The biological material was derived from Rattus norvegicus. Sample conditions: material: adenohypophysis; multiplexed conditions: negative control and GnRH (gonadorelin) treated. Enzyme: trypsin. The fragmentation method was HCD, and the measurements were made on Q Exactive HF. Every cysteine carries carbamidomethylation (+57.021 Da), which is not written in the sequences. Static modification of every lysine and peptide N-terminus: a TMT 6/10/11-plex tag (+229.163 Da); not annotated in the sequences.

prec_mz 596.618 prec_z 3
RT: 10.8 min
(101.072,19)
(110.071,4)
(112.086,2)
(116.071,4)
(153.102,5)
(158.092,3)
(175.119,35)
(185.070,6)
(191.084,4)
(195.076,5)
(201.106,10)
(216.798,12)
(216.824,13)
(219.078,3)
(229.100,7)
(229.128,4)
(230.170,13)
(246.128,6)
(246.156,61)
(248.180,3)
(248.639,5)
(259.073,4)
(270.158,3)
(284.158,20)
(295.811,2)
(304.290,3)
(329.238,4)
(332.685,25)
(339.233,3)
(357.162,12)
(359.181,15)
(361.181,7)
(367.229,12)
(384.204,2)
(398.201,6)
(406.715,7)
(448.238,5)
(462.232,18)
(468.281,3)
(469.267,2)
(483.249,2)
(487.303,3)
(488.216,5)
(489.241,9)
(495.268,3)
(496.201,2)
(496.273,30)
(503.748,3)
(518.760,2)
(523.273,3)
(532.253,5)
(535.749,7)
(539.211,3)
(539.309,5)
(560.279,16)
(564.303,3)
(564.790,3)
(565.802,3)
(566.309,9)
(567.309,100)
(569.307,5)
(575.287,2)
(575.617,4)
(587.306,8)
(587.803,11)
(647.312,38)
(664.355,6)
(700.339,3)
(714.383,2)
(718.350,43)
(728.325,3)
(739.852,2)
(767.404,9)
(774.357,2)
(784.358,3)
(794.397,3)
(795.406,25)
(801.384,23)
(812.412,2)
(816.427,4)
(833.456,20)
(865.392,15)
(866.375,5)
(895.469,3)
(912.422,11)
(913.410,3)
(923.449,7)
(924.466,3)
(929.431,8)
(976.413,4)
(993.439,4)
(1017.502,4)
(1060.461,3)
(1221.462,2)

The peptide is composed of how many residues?
Length: 14 residues.

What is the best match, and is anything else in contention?
HEAPMQM[Oxidation]ASAQDAR (99%)

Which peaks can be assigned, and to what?
  101.072 immonium Q
  110.071 immonium H
  112.086 immonium R-NH3
  158.092 y1-NH3
  175.119 y1
  191.084 internal M[Oxidation]A-CO
  201.106 internal PM-CO
  219.078 internal M[Oxidation]A
  229.100 internal PM
  229.128 y2-NH3
  230.170 tag ion
  246.156 y2
  248.639 b2 2+
  284.158 b3 2+
  332.685 b4 2+
  339.233 a1
  357.162 internal PMQ
  361.181 y3
  367.229 b1
  398.201 b5 2+
  462.232 b6 2+
  468.281 a2
  488.216 y9-H2O 2+
  489.241 y4
  496.273 b2
  535.749 b7 2+
  539.309 a3
  560.279 y5
  567.309 b3
  575.287 precursor-CH4SO 3+
  575.617 precursor-CH4SO 3+ 13C
  647.312 y6
  664.355 b4
  700.339 y7-H2O
  718.350 y7
  767.404 a5
  795.406 b5
  801.384 y8-CH4SO
  865.392 y8
  895.469 a6
  923.449 b6
  976.413 y9-NH3
  993.439 y9

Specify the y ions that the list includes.
y1, y2, y3, y4, y5, y6, y7, y8 and y9.

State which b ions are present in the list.
b1, b2, b3, b4, b5, b6 and b7.